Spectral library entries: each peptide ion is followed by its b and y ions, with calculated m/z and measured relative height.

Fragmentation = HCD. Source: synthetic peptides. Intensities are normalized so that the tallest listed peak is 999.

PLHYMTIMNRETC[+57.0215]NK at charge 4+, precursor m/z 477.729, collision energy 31
147.113 | 193 [y1]
174.605 | 20 [b3(2+)]
211.144 | 41 [b2]
256.137 | 92 [b4(2+)]
261.156 | 120 [y2]
321.657 | 59 [b5(2+)]
348.203 | 550 [b3]
372.181 | 78 [b6(2+)]
389.187 | 20 [y9(3+)]
421.186 | 29 [y3]
422.869 | 69 [y10(3+)]
461.214 | 178 [y7(2+)]
511.266 | 403 [b4]
522.234 | 82 [y4]
526.734 | 940 [y8(2+)]
566.590 | 111 [y13(3+)]
583.276 | 623 [y9(2+)]
604.285 | 89 [y14(3+)]
633.800 | 999 [y10(2+)]
642.307 | 133 [b5]
651.277 | 17 [y5]
699.320 | 211 [y11(2+)]
743.354 | 134 [b6]
744.360 | 73 [b12(2+)]
780.852 | 117 [y12(2+)]
921.421 | 46 [y7]
1052.461 | 78 [y8]
1165.545 | 13 [y9]

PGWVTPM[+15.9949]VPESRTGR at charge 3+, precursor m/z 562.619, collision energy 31
155.081 | 293 [b2]
175.119 | 76 [y1]
232.140 | 14 [y2]
288.664 | 68 [y5(2+)]
333.188 | 9 [y3]
341.161 | 458 [b3]
401.712 | 69 [y7(2+)]
440.229 | 125 [b4]
451.246 | 17 [y8(2+)]
489.289 | 12 [y4]
524.764 | 25 [y9(2+)]
573.290 | 859 [y10(2+)]
576.321 | 54 [y5]
623.814 | 999 [y11(2+)]
638.330 | 9 [b6]
673.348 | 830 [y12(2+)]
677.335 | 20 [b12(2+)]
705.364 | 12 [y6]
756.369 | 40 [b14(2+)]
766.388 | 376 [y13(2+)]
794.899 | 851 [y14(2+)]
802.417 | 84 [y7]
901.485 | 11 [y8]
1145.573 | 20 [y10]

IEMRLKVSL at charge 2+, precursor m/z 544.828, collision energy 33
132.102 | 362 [y1]
219.134 | 999 [y2]
243.134 | 373 [b2]
318.202 | 113 [y3]
386.231 | 115 [b6(2+)]
423.765 | 394 [y7(2+)]
435.765 | 651 [b7(2+)]
479.281 | 334 [b8(2+)]
488.286 | 476 [y8(2+)]
530.276 | 145 [b4]
643.360 | 101 [b5]
771.455 | 958 [b6]
846.523 | 405 [y7]
870.523 | 601 [b7]
957.555 | 117 [b8]
975.566 | 597 [y8]

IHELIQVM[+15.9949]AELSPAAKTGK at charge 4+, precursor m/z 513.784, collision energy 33
147.113 | 282 [y1]
204.134 | 76 [y2]
251.150 | 391 [b2]
252.661 | 28 [y5(2+)]
303.684 | 66 [b5(2+)]
305.182 | 239 [y3]
336.706 | 787 [y7(2+)]
358.205 | 16 [y11(3+)]
367.713 | 236 [b6(2+)]
380.193 | 482 [b3]
417.248 | 98 [b7(2+)]
433.277 | 176 [y4]
436.764 | 130 [y9(2+)]
440.239 | 101 [y13(3+)]
490.765 | 75 [b8(2+)]
493.277 | 943 [b4]
501.285 | 128 [y10(2+)]
504.314 | 250 [y5]
526.284 | 45 [b9(2+)]
536.803 | 350 [y11(2+)]
575.351 | 224 [y6]
583.319 | 48 [b16(3+)]
590.805 | 42 [b10(2+)]
601.329 | 42 [y17(3+)]
606.361 | 811 [b5]
610.321 | 304 [y12(2+)]
647.347 | 40 [b11(2+)]
659.855 | 126 [y13(2+)]
672.404 | 999 [y7]
734.420 | 539 [b6]
759.436 | 522 [y8]
833.488 | 196 [b7]
872.520 | 245 [y9]
1001.563 | 92 [y10]
1072.600 | 85 [y11]

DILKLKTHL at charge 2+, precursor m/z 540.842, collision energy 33
132.102 | 363 [y1]
229.118 | 958 [b2]
269.161 | 867 [y2]
342.202 | 198 [b3]
370.208 | 250 [y3]
370.245 | 369 [y6(2+)]
426.787 | 640 [y7(2+)]
475.295 | 486 [b8(2+)]
483.329 | 111 [y8(2+)]
498.303 | 441 [y4]
583.381 | 152 [b5]
611.388 | 763 [y5]
739.482 | 999 [y6]
852.567 | 616 [y7]

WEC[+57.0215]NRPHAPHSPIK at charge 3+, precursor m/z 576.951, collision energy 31
147.113 | 608 [y1]
316.129 | 135 [b2]
339.700 | 126 [y6(2+)]
357.250 | 285 [y3]
444.282 | 140 [y4]
490.711 | 116 [b7(2+)]
492.275 | 61 [y9(2+)]
526.230 | 130 [b8(2+)]
581.341 | 44 [y5]
627.347 | 110 [y11(2+)]
643.286 | 123 [b10(2+)]
686.802 | 132 [b11(2+)]
707.362 | 859 [y12(2+)]
735.328 | 55 [b12(2+)]
749.430 | 79 [y7]
771.883 | 999 [y13(2+)]
791.870 | 205 [b13(2+)]
983.542 | 40 [y9]
1051.453 | 109 [b8]

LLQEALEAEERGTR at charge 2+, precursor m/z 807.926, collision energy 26
175.119 | 511 [y1]
227.175 | 106 [b2]
333.188 | 304 [y3]
355.234 | 243 [b3]
409.709 | 83 [y7(2+)]
484.277 | 204 [b4]
489.289 | 768 [y4]
555.314 | 432 [b5]
566.291 | 999 [y10(2+)]
618.332 | 850 [y5]
630.813 | 62 [y11(2+)]
668.398 | 181 [b6]
694.842 | 530 [y12(2+)]
751.384 | 130 [y13(2+)]
797.440 | 380 [b7]
818.411 | 780 [y7]
868.477 | 235 [b8]
947.454 | 90 [y8]
997.520 | 205 [b9]
1126.563 | 176 [b10]
1282.664 | 103 [b11]
1440.733 | 92 [b13]

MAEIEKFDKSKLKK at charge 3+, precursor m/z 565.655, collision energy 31
147.113 | 142 [y1]
203.085 | 330 [b2]
275.208 | 70 [y2]
302.213 | 15 [y5(2+)]
332.127 | 172 [b3]
366.261 | 47 [y6(2+)]
388.292 | 45 [y3]
423.774 | 12 [y7(2+)]
445.212 | 19 [b4]
482.726 | 5 [b8(2+)]
497.308 | 31 [y8(2+)]
516.387 | 20 [y4]
546.773 | 9 [b9(2+)]
561.356 | 134 [y9(2+)]
574.254 | 14 [b5]
590.289 | 7 [b10(2+)]
603.419 | 71 [y5]
625.877 | 186 [y10(2+)]
654.337 | 17 [b11(2+)]
682.419 | 321 [y11(2+)]
710.879 | 29 [b12(2+)]
731.514 | 66 [y6]
746.940 | 739 [y12(2+)]
774.926 | 68 [b13(2+)]
782.459 | 999 [y13(2+)]
846.541 | 46 [y7]
964.444 | 25 [b8]
993.609 | 81 [y8]
1121.704 | 29 [y9]
1250.747 | 17 [y10]

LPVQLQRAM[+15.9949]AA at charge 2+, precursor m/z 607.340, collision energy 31
211.144 | 553 [b2]
438.271 | 196 [b4]
527.297 | 215 [b9(2+)]
535.266 | 193 [y5]
550.798 | 648 [y10(2+)]
663.324 | 486 [y6]
776.408 | 506 [y7]
904.467 | 999 [y8]
1003.535 | 668 [y9]